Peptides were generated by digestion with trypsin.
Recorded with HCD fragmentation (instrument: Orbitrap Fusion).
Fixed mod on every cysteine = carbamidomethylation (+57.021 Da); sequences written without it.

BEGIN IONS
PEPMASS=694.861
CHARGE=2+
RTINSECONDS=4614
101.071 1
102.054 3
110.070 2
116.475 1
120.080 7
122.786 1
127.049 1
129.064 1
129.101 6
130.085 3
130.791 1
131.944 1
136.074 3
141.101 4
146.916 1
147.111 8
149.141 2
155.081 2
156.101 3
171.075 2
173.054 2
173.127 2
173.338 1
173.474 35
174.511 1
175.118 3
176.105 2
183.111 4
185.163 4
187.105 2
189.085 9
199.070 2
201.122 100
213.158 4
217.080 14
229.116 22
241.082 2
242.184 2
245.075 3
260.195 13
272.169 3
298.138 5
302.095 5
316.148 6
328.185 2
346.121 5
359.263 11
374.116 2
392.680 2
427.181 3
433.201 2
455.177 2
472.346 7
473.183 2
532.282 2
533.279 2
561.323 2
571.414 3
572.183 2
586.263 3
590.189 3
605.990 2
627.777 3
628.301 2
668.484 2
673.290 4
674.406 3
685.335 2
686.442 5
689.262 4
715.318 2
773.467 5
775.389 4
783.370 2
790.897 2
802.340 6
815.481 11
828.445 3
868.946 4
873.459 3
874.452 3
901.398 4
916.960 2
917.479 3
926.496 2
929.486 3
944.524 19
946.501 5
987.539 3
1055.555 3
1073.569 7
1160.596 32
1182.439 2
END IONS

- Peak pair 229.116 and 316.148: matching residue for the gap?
  That is a gap of 87.032, so it matches serine (S) (residue mass 87.032).

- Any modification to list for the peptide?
  No.

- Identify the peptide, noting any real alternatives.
  DISEEEDVLVLK
Confidence: high

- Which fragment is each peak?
  147.111	y1
260.195	y2
359.263	y3
472.346	y4
571.414	y5
686.442	y6
815.481	y7
944.524	y8
1073.569	y9
1160.596	y10
229.116	b2
316.148	b3
129.101	y1-H2O
130.085	y1-NH3
242.184	y2-H2O
1055.555	y9-H2O
298.138	b3-H2O
427.181	b4-H2O
201.122	a2
185.163	VL-CO internal
189.085	SE-CO internal
199.070	SE-H2O internal
213.158	VL internal
217.080	SE internal
245.075	ED internal
328.185	DVL internal
346.121	SEE internal
374.116	EED internal
473.183	EEDV internal
102.054	imm. E

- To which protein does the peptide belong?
  protein disulfide-isomerase (ROHU_002635, A0A498M105), residues 17 to 28 (shared; other genes: 1).